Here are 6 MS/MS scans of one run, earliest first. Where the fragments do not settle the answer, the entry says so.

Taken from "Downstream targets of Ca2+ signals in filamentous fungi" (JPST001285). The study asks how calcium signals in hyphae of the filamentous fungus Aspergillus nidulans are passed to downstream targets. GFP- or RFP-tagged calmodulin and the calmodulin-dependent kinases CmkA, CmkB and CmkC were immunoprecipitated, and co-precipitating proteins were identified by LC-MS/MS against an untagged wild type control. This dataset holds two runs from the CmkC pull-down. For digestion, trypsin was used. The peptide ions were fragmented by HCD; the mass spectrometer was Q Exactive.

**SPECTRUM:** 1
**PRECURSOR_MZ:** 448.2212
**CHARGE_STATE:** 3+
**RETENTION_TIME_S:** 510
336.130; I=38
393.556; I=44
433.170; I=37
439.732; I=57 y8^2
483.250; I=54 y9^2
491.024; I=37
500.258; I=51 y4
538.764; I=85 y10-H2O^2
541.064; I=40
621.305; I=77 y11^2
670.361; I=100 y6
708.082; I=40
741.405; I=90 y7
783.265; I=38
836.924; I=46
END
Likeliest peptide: TFESHAGISHTR
Confidence: firm, 99%
Not ruled out: nothing close
Mass error: -0.6 ppm | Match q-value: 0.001

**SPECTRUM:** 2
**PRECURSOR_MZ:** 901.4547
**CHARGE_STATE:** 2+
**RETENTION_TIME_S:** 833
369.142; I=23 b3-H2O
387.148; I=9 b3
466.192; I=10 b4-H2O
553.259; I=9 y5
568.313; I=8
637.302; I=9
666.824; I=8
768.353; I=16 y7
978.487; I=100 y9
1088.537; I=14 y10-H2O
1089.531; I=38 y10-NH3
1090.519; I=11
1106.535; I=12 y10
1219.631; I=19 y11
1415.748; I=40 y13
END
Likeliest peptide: EEQPVLQPISQDYGAK
Confidence: good, 90%
Not ruled out: nothing close
Mass error: +3.0 ppm | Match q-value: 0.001

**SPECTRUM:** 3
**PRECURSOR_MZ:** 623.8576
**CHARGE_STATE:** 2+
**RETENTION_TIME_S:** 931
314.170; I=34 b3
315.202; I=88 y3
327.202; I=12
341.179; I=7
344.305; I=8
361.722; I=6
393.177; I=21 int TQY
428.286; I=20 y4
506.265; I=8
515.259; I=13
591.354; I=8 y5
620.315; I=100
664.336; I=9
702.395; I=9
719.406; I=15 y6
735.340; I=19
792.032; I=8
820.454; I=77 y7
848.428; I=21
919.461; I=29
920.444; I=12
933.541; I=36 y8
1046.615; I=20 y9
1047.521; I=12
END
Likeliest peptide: AEIITQYLPAK
Confidence: firm, 99%
Not ruled out: nothing close
Mass error: +3.0 ppm | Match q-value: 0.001

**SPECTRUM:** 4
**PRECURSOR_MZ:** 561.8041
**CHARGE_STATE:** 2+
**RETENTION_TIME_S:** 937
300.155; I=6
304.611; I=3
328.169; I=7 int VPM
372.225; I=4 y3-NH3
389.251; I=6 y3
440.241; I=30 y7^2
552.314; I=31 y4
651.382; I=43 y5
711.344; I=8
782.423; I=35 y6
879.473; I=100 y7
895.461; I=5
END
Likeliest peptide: GSVPMVYLTR
Confidence: firm, 98%
Not ruled out: nothing close
Mass error: +3.0 ppm | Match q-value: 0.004

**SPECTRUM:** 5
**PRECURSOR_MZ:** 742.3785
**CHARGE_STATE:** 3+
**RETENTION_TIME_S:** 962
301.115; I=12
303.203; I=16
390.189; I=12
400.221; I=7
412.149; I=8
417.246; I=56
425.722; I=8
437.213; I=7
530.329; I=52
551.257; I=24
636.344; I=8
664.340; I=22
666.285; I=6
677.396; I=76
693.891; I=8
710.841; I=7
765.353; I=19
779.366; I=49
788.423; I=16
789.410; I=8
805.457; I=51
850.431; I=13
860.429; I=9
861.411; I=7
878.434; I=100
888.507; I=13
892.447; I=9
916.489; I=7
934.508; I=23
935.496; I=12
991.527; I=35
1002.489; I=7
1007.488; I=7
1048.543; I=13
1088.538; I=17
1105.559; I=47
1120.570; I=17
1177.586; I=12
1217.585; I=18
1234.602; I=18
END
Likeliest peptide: unknown

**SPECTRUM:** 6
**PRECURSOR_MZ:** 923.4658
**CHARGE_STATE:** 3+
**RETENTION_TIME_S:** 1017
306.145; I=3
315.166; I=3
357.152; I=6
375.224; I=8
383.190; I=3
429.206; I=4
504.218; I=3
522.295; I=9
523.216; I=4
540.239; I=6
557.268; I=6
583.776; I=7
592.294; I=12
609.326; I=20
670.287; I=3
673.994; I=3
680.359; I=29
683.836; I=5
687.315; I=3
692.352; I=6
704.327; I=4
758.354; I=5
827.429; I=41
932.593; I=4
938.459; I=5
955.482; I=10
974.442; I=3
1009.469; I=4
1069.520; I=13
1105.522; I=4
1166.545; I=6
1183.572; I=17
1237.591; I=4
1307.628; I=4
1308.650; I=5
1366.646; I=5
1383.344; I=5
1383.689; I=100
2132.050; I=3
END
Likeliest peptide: no confident match